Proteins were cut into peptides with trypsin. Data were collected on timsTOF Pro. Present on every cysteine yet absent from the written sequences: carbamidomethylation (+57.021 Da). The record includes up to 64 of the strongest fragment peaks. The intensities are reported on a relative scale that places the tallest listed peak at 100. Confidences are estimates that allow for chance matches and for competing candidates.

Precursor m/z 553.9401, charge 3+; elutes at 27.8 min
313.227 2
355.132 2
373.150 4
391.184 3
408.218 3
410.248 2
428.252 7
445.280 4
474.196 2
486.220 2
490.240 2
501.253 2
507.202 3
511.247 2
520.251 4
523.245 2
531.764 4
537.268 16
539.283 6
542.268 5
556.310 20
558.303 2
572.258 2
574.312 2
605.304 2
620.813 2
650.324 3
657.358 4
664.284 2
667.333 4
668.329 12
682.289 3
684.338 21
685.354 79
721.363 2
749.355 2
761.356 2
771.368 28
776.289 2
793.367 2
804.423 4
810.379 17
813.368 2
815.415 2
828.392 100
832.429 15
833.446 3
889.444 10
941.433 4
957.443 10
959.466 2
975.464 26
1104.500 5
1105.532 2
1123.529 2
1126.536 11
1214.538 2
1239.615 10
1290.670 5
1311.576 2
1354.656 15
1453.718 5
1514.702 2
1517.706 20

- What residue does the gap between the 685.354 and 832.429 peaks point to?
  The gap equals 147.075 and corresponds to phenylalanine (F), which has a residue mass of 147.068.

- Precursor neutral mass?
  Using (m/z − 1.00728) × 3, the mass is 1658.798 Da.

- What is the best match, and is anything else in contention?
  KAIDQEFGSFENFK
Est. probability: 0.99
Lower-ranked matches: none found

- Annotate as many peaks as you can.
  537.268 y4; 684.338 y5; 771.368 y6; 828.392 y7; 975.464 y8; 1104.500 y9; 313.227 b3; 428.252 b4; 556.310 b5; 685.354 b6; 832.429 b7; 889.444 b8; 810.379 y7-H2O; 957.443 y8-H2O; 1214.538 y10-H2O; 1514.702 y13-NH3; 539.283 b5-NH3; 668.329 b6-NH3; 1105.532 b10-H2O; 657.358 a6; 804.423 a7; 486.220 internal-IDQE